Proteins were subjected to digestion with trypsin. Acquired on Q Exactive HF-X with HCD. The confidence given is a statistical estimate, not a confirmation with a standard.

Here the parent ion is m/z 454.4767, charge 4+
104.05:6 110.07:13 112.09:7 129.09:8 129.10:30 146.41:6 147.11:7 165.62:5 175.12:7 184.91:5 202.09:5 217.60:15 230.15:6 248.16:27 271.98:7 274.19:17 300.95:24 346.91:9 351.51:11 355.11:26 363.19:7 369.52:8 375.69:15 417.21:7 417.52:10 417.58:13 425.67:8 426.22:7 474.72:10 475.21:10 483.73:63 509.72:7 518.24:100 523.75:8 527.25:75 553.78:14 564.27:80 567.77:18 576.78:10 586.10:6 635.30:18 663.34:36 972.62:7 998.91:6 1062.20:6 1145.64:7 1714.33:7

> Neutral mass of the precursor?
1813.878 Da, obtained as 4 × (m/z − 1.00728).

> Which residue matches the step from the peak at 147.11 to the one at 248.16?
A difference of 101.05 is observed; it matches threonine (T), residue mass 101.05.

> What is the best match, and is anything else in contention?
VRNHENTDSVVSNDTK
Reliability: firm, 99%

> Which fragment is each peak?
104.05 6 unassigned
110.07 13 H immonium
112.09 7 R-NH3 immonium
129.09 8 unassigned
129.10 30 y1-H2O
146.41 6 unassigned
147.11 7 y1
165.62 5 unassigned
175.12 7 unassigned
184.91 5 unassigned
202.09 5 int(SN)
217.60 15 unassigned
230.15 6 y2-H2O
248.16 27 y2
271.98 7 unassigned
274.19 17 unassigned
300.95 24 unassigned
346.91 9 unassigned
351.51 11 unassigned
355.11 26 unassigned
363.19 7 y3
369.52 8 unassigned
375.69 15 b6^2+
417.21 7 b7-H2O^2+
417.52 10 unassigned
417.58 13 unassigned
425.67 8 unassigned
426.22 7 unassigned
474.72 10 b8-H2O^2+
475.21 10 b8-NH3^2+
483.73 63 b8^2+
509.72 7 unassigned
518.24 100 b9-H2O^2+
523.75 8 unassigned
527.25 75 b9^2+
553.78 14 unassigned
564.27 80 y5
567.77 18 b10-H2O^2+
576.78 10 b10^2+
586.10 6 unassigned
635.30 18 unassigned
663.34 36 y6
972.62 7 unassigned
998.91 6 unassigned
1062.20 6 unassigned
1145.64 7 unassigned
1714.33 7 unassigned